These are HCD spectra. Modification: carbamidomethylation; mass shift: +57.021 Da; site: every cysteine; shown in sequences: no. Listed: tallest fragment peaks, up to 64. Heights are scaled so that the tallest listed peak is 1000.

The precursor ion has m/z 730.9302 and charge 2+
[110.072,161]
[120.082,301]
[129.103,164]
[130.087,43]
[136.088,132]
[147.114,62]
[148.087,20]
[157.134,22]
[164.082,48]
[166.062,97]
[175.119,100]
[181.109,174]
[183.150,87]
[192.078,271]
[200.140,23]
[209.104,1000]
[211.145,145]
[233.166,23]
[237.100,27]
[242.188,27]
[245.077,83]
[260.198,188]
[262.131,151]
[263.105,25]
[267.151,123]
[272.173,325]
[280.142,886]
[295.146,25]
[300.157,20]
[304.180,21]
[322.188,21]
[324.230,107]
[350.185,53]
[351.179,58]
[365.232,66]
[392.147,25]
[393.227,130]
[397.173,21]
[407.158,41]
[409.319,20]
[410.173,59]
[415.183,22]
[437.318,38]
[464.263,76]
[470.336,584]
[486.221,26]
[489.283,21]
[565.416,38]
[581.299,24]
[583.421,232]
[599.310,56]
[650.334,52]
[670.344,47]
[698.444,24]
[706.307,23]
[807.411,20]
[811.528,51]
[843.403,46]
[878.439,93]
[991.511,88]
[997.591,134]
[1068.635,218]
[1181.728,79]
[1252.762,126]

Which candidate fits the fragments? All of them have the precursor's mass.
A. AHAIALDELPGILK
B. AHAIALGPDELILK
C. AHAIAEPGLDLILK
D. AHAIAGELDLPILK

AHAIAGELDLPILK, choice D. Ion matches (b and y): 10 for A, 10 for B, 10 for C and 16 for D.

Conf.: firm
Fragment matches: 110.072 immonium H | 129.103 y1-18 | 130.087 y1-17 | 147.114 y1 | 181.109 a2 | 183.150 internal-LP-28 | 209.104 b2 | 211.145 internal-LP | 242.188 y2-18 | 260.198 y2 | 262.131 b3-18 | 280.142 b3 | 300.157 internal-GEL | 322.188 internal-HAI | 324.230 internal-LPI | 365.232 a4 | 393.227 b4 | 415.183 internal-GELD | 464.263 b5 | 470.336 y4 | 583.421 y5 | 650.334 b7 | 698.444 y6 | 811.528 y7 | 878.439 b9 | 997.591 y9 | 1068.635 y10 | 1181.728 y11 | 1252.762 y12